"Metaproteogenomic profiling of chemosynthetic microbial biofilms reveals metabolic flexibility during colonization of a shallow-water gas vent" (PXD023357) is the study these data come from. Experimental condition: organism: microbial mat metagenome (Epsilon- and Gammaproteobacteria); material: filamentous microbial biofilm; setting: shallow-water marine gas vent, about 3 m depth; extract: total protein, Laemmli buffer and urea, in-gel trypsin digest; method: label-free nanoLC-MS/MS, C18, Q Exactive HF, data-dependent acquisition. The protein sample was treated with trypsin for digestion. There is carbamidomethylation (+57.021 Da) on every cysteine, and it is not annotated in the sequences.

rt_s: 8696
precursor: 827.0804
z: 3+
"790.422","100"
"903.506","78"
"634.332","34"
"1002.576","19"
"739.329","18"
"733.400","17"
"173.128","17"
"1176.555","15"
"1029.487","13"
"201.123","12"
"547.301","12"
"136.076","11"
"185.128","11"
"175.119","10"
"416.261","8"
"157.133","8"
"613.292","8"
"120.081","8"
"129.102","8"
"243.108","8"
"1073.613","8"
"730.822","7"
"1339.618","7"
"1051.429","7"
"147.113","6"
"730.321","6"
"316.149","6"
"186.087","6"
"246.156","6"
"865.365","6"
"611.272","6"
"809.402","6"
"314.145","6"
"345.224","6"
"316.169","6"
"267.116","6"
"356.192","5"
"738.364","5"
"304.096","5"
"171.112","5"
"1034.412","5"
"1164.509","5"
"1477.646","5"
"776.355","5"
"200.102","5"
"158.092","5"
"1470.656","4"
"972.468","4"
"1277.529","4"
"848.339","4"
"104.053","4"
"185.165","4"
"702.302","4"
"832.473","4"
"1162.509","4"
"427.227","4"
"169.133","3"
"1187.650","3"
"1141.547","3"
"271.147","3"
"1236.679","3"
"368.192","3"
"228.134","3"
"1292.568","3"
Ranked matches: {"SLDGTNNYGELGANAVLGVSMAVAR": "99%"}
Chemical formula: C104H171N31O37S; Calculated mass: 2478.2173 Da; Mass error: +0.8 ppm; Share of listed intensity explained: 67%; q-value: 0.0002; Stretches of unproven order: S1-L2, G4-N7, G9-E10, G12-A13
Ions assigned: 790.42 (y8), 903.51 (y9), 634.33 (y6), 1002.58 (y10), 733.40 (y7), 173.13 (a2), 201.12 (b2), 547.30 (y5), 136.08 (immonium Y), 175.12 (y1), 416.26 (y4), 243.11 (int. GAN), 1073.61 (y11), 1051.43 (b10), 316.15 (b3), 186.09 (int. AN), 246.16 (y2), 865.37 (b8), 314.15 (int. GANA), 345.22 (y3), 356.19 (int. LGAN), 171.11 (int. LG), 1034.41 (b10-NH3), 1164.51 (b11), 1477.65 (b15), 158.09 (y1-NH3), 848.34 (b8-NH3), 104.05 (immonium M), 702.30 (b7), 1187.65 (y12), 1292.57 (b13)